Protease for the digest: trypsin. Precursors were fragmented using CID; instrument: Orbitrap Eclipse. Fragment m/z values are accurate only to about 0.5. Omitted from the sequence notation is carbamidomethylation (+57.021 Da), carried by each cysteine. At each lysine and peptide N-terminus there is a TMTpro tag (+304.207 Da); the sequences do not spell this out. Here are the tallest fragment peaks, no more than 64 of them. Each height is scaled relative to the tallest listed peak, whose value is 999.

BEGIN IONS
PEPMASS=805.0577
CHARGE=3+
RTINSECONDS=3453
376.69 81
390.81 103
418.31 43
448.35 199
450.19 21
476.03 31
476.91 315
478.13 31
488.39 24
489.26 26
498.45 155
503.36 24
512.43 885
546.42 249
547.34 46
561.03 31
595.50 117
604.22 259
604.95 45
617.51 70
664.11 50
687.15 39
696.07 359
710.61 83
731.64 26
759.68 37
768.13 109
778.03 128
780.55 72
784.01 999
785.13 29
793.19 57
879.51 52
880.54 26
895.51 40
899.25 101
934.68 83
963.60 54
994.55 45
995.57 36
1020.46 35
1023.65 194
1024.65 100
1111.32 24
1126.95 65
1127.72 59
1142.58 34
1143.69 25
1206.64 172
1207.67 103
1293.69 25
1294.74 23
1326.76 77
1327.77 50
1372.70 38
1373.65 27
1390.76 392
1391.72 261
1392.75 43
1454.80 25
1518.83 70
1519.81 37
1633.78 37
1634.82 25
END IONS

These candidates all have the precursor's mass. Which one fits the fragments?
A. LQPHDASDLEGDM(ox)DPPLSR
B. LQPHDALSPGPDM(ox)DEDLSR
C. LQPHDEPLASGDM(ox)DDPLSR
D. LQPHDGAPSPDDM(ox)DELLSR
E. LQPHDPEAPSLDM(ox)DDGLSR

(D)

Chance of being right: 0.99
Assigned peaks:
488.39  y_4
617.51  y_5 +E
879.51  y_7 +M(ox)D
994.55  y_8 +D
1206.64  y_10 +PD
1293.69  y_11 +S
1390.76  y_12 +P
696.07  y_12^2
731.64  y_13^2 +A
1518.83  y_14 +G
1633.78  y_15 +D
934.68  y_17^2 +PH
418.31  b_1 +L
546.42  b_2 +Q
780.55  b_4 +PH
390.81  b_4^2
895.51  b_5 +D
448.35  b_5^2
476.91  b_6^2 +G
1023.65  b_7 +A
512.43  b_7^2
561.03  b_8^2 +P
710.61  b_11^2 +SPD
768.13  b_12^2 +D
899.25  b_14^2 +M(ox)D
963.60  b_15^2 +E
1372.70  y_12-H2O
595.50  b_9-H2O^2 or y_10-NH3^2
604.22  y_10^2 or b_9^2
547.34  b_2+i
880.54  y_7+i
995.57  y_8+i
1024.65  b_7+i
1294.74  y_11+i
1391.72  y_12+i
1519.81  y_14+i
1634.82  y_15+i